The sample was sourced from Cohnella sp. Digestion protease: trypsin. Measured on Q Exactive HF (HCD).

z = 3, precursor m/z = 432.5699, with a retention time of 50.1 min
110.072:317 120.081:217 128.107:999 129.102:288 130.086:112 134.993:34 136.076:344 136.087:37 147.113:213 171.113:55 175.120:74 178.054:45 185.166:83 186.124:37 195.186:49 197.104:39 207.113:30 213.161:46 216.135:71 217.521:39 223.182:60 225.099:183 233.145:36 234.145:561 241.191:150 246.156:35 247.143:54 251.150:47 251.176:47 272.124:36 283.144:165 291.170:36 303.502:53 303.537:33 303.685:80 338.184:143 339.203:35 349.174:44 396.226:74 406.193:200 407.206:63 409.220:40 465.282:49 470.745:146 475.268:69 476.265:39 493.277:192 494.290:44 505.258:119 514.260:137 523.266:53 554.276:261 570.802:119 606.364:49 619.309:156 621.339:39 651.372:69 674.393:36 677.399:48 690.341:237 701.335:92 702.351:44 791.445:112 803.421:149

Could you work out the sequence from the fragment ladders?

The neutral mass is 1294.688 Da for the 3+ precursor at m/z 432.5699.

Starting from water plus a proton (19.018), the y series reads from the C-terminus:
y1 147.113: +128.095 = K
y2 234.145: +87.032 = S
y3 349.174: +115.029 = D
y4 406.193: +57.019 = G
y5 505.258: +99.065 = V
y6 619.309: +114.051 = N
y7 690.341: +71.032 = A
y8 803.421: +113.080 = L/I
What remains between the final y ion and the whole peptide (MH+)? 492.27 = a gap of unknown composition

b ions, from the N-terminus, starting at a proton (1.007):
b ion 493.277: +492.270 = a gap of unknown composition
b ion 606.364: +113.087 = L/I
b ion 677.399: +71.035 = A
b ion 791.445: +114.046 = N

Reading, N- to C-terminus: <492.270>LANVGDSK (unresolved stretches are given as masses). Mass does not tell L from I, so L stands for either.

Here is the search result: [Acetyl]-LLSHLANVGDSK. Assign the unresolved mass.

492.270: [Acetyl]-LLSH, 492.270 by calculation
The whole peptide comes to 1294.688 Da, against 1294.688 measured.

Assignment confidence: 90%
Peak identities:
110.072 imm. H
128.107 a1
129.102 y1-18
130.086 y1-17
147.113 y1
197.104 internal SH-28
216.135 y2-18
225.099 internal SH
234.145 y2
241.191 a2
247.143 b4(2+)
251.150 internal HL
251.176 b2-18
272.124 internal VGD
303.685 b5(2+)
338.184 internal LSH
339.203 b6(2+)
349.174 y3
396.226 b7(2+)
406.193 y4
409.220 internal SHLA
465.282 a4
470.745 y9(2+)
475.268 b4-18
493.277 b4
505.258 y5
514.260 y10(2+)
523.266 b10-17(2+)
570.802 y11(2+)
606.364 b5
619.309 y6
677.399 b6
690.341 y7
791.445 b7
803.421 y8